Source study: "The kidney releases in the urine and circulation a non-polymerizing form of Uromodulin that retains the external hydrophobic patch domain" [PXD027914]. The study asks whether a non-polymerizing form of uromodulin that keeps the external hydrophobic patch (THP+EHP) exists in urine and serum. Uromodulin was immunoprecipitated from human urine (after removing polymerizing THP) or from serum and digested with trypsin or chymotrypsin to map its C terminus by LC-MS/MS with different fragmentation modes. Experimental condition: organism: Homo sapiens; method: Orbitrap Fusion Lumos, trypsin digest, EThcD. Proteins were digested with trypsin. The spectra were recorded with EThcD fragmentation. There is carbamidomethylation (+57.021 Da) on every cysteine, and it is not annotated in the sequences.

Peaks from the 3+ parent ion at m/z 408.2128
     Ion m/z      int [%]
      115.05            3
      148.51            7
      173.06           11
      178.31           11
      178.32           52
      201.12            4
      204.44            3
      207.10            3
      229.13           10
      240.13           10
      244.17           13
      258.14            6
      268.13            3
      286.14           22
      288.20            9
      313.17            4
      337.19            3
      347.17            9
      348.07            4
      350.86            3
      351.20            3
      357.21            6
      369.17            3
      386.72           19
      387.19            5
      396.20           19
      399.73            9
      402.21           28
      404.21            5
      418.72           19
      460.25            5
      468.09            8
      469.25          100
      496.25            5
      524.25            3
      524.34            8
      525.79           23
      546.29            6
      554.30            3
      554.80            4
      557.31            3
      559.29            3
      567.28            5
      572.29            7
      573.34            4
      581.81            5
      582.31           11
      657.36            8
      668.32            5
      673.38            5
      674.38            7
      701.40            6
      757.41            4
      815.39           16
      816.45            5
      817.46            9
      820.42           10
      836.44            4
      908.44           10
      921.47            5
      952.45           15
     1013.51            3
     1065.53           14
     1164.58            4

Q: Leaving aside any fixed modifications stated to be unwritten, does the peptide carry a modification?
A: No, there is none to report.

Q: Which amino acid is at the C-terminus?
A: That is arginine (R).

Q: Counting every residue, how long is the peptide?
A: Residues: 10.

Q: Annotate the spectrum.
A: 288.20 y(2), 673.38 y(5), 337.19 y(5)(2+), 836.44 y(6), 418.72 y(6)(2+), 469.25 y(7)(2+), 313.17 y(7)(3+), 525.79 y(8)(2+), 350.86 y(8)(3+), 554.30 y(9)(2+), 657.36 z(5), 820.42 z(6), 921.47 z(7), 546.29 z(9)(2+), 173.06 b(2), 286.14 b(3), 387.19 b(4), 404.21 c(4), 567.28 c(5), 668.32 c(6), 815.39 c(7), 952.45 c(8), 1065.53 c(9), 557.31 z(4)+1, 268.13 b(3)-18, 369.17 b(4)-18, 258.14 a(3), 402.21 parent-18(3+), 351.20 y(8)(3+) iso1

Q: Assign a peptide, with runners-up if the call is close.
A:
1. DGLTYTFHLR | confident